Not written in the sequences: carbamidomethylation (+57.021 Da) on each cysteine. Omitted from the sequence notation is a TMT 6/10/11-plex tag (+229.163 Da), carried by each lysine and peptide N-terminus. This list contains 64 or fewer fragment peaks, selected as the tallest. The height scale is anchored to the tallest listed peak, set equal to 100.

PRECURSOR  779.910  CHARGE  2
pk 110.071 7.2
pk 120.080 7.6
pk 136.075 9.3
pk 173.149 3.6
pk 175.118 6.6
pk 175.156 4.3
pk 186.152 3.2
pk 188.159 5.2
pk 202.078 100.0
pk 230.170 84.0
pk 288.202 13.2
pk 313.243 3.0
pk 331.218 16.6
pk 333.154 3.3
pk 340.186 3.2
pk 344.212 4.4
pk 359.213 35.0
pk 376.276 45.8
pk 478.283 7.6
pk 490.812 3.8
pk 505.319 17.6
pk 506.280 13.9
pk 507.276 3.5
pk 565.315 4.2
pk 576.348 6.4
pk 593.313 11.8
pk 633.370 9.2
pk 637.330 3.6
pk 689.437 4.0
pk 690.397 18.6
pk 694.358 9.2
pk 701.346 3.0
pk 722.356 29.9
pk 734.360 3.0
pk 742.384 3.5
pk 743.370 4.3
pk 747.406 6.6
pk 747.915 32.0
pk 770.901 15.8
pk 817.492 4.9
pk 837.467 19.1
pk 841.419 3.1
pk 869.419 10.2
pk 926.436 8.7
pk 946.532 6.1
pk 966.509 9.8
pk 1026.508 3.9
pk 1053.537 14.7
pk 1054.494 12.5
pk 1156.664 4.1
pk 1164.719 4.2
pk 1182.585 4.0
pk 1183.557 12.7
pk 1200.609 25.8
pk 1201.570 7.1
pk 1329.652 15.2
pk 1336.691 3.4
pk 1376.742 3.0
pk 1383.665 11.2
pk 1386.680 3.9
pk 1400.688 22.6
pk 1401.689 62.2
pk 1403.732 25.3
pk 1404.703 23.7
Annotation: y1 at 376.276; y2 at 505.319; y3 at 633.370; y4 at 690.397; y5 at 837.467; y6 at 966.509; y7 at 1053.537; y8 at 1200.609; b1 at 359.213; b2 at 506.280; b3 at 593.313; b4 at 722.356; b5 at 869.419; b6 at 926.436; b7 at 1054.494; a1 at 331.218; a2 at 478.283; a3 at 565.315; a4 at 694.358; a7 at 1026.508; precursor-H2O^2+ at 770.901; internal-FGQ at 333.154; imm(F) at 120.080; tag ion at 230.170
Leading candidate: EFSEFGQEK [99%]
Formula: C65[13C]8H109N13[15N]2O22; Monoisotopic mass: 1557.8081 Da; Backbone bonds with an ion: 8 of 8; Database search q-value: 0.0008; Source protein: Enoyl-CoA hydratase (EU348_13070, A0A411DNW8); Position in protein: 70-78; Observed mass: 1557.805 Da; Residues the ladder does not order: none

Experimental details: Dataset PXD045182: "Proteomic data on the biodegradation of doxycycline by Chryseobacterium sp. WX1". Taxon: Chryseobacterium sp. P567. Sample details: strain: WX1; material: cells; time: 24 h; medium: doxycycline degradation medium. Cleavage enzyme: trypsin. Fragment spectra were generated by HCD and measured on Orbitrap Exploris 480.